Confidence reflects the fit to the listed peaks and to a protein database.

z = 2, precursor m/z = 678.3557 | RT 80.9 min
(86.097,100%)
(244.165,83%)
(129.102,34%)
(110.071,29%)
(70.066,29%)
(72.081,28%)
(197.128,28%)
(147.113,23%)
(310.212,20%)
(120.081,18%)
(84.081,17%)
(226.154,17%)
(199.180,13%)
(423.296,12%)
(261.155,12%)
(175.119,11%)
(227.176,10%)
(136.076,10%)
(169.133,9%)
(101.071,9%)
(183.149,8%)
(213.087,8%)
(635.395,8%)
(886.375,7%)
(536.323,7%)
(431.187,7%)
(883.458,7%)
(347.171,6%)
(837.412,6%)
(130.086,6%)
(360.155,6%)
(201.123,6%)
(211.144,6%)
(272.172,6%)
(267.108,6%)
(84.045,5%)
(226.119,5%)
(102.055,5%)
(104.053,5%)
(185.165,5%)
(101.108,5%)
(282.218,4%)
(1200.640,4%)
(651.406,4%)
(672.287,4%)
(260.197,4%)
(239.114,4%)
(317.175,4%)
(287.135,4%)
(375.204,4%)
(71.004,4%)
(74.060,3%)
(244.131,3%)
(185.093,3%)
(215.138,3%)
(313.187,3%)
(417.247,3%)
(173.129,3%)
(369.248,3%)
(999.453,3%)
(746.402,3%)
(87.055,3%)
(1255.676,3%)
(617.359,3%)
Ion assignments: 86.097: immonium L/I | 244.165: y2 | 129.102: y1-H2O | 70.066: immonium P | 72.081: immonium V | 147.113: y1 | 84.081: immonium K-NH3 | 226.154: y2-H2O | 886.375: b7 | 130.086: y1-NH3 | 101.108: immonium K | 672.287: b5 | 999.453: b8 | 87.055: immonium N | 1255.676: y10
Ranked matches:
1. (carb)-GRDWNVDLIPK (confidence 0.65)
Precursor neutral mass: 1354.697 Da

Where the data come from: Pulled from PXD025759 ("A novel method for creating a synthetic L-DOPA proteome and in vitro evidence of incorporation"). Species sampled: Homo sapiens. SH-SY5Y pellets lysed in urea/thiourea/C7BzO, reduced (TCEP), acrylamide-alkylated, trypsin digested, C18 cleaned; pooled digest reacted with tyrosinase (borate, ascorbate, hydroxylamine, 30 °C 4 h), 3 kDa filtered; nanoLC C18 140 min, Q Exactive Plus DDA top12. Conditions of this sample: strain: SH-SY5Y; material: cell lysate tryptic digest (pooled, untreated cells); treatment: none (unconverted control digest); dose: none. Digestion was done with trypsin.